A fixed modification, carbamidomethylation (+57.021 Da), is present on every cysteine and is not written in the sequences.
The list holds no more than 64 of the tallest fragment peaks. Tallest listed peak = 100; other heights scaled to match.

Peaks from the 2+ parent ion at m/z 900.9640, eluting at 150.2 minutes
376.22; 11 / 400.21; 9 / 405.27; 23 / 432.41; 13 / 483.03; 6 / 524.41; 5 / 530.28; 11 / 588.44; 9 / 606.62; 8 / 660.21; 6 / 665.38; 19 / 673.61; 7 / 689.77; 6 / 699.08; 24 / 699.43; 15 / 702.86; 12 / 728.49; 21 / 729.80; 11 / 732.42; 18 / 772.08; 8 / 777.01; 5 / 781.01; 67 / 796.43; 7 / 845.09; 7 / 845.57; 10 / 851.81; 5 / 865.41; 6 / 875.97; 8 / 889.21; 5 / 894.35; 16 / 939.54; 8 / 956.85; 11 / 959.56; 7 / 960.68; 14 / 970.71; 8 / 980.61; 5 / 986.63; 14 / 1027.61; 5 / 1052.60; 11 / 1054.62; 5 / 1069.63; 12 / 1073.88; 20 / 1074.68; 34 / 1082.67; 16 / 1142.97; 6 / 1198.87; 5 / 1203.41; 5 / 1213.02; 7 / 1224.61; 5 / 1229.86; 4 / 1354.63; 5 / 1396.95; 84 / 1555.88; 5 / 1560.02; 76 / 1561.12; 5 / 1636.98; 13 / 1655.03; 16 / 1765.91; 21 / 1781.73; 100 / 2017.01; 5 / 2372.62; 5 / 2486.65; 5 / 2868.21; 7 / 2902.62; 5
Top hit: LQYPLINNLGNEVWK (0.99)
PTMs: none
Chemical formula: C84H129N21O23
Monoisotopic mass: 1799.9570 Da
Precursor mass error: -24.2 ppm
Share of listed intensity explained: 40%
Source protein: Acetyl-CoA decarbonylase/synthase complex, subunit delta (cdhD, A0A975B9A4)
Taxon: Desulfonema limicola
Neutral mass: 1799.913 Da
Order not fixed by the main ion series: L1-Q2, P4-I6, G10-E12, V13-W14
Assigned peaks:
405.27,b3
432.41,y3
699.08,y12(2+)
728.49,b6
732.42,y6
845.57,y7
939.54,b8-NH3
956.85,b8
959.56,y8
1052.60,b9-NH3
1069.63,b9
1073.88,y9
1396.95,y12
1560.02,y13
1561.12,y13 iso1
1636.98,b14-H2O
1655.03,b14

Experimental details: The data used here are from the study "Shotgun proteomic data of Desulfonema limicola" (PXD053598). The sample originates from Desulfonema limicola str. Jadebusen. Recorded for this sample: strain: Jadebusen; material: cells; extract: whole-cell urea/thiourea lysate, tryptic in-solution digest (shotgun). The sample was digested using trypsin. Instrument | Bruker Daltonics amaZon series. Fragment masses are of low resolution, good to about 0.5 m/z.